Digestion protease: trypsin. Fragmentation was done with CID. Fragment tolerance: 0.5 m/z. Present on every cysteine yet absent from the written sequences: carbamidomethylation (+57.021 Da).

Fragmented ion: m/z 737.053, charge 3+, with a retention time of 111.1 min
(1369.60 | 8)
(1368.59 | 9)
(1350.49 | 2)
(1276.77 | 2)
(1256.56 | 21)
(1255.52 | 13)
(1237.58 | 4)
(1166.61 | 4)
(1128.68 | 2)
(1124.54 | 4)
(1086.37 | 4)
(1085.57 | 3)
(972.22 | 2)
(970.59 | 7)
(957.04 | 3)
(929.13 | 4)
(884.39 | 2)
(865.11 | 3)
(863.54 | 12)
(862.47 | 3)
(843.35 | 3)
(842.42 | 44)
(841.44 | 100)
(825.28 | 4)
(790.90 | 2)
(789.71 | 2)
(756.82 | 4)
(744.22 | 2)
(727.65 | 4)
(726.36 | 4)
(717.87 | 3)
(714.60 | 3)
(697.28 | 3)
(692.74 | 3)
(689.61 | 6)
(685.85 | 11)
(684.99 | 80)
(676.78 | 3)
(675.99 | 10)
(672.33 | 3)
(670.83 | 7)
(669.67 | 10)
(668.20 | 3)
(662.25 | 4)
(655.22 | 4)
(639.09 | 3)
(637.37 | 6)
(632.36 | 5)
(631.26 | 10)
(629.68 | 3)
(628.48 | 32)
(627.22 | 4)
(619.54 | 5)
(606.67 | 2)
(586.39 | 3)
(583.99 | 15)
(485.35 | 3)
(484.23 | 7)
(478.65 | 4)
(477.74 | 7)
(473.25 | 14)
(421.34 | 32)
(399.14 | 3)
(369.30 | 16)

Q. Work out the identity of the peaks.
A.
* 841.44 = y7
* 684.99 = b13(2+)
* 842.42 = y7 13C
* 628.48 = b12(2+)
* 421.34 = y7(2+)
* 369.30 = y3
* 1255.52 = b12
* 863.54 = b16(2+)
* 631.26 = y5
* 675.99 = b13-H2O(2+)
* 1368.59 = b13
* 1369.60 = b13 13C
* 484.23 = y4
* 632.36 = y5 13C
* 756.82 = y13(2+)
* 726.36 = y6-H2O
* 825.28 = b8
* 697.28 = b7
* 1085.57 = b10
* 485.35 = y4 13C

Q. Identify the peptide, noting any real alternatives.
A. DSPGGPWQFIGLLPLFDPPR
Match confidence: 99%

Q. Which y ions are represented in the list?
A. y3, y4, y5, y7 and y13.

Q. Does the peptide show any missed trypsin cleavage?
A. No.

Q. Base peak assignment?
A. What appears at m/z 841.44 is y7, namely the last 7 residues (PLFDPPR), charge 1+.